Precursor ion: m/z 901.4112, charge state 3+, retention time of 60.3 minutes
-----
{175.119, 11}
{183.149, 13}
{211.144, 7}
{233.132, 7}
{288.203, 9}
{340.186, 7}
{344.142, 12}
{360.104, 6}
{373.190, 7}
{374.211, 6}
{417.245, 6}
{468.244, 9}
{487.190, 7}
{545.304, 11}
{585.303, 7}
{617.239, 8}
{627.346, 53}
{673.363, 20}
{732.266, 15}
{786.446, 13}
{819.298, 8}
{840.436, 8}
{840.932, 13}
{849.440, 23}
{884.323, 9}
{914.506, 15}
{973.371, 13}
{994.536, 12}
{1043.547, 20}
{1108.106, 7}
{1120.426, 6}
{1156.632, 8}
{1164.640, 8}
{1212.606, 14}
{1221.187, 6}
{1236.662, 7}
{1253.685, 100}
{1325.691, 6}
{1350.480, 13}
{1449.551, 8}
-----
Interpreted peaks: 1253.685 -> y10; 627.346 -> y10++; 1043.547 -> y8; 673.363 -> y5; 914.506 -> y7; 732.266 -> b6; 183.149 -> int. PL-CO; 1350.480 -> b12; 973.371 -> b9-H2O; 786.446 -> y6; 344.142 -> b2; 175.119 -> y1; 545.304 -> y4; 288.203 -> y2; 468.244 -> int. PLEQ; 1156.632 -> y9; 617.239 -> b5; 819.298 -> b7; 1449.551 -> b13; 340.186 -> int. PLE; 211.144 -> int. PL; 1236.662 -> y10-NH3; 1120.426 -> b10; 417.245 -> y3; 360.104 -> int. EDD
Rank 1: [Delta:H(2)C(2)]-MWSGEDSTAEDDVPLEQIQQEIR
Probability: 0.80
Also possible: something unlisted - 0.20

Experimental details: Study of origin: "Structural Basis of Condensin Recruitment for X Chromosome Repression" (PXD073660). Material from Caenorhabditis elegans was analysed. The sample: treatment: BS3 cross-linking; dose: 0.5 mM BS3; extract: in-gel trypsin digest of cross-linked bands. The proteins had been digested by trypsin. Acquisition instrument: Orbitrap Ascend.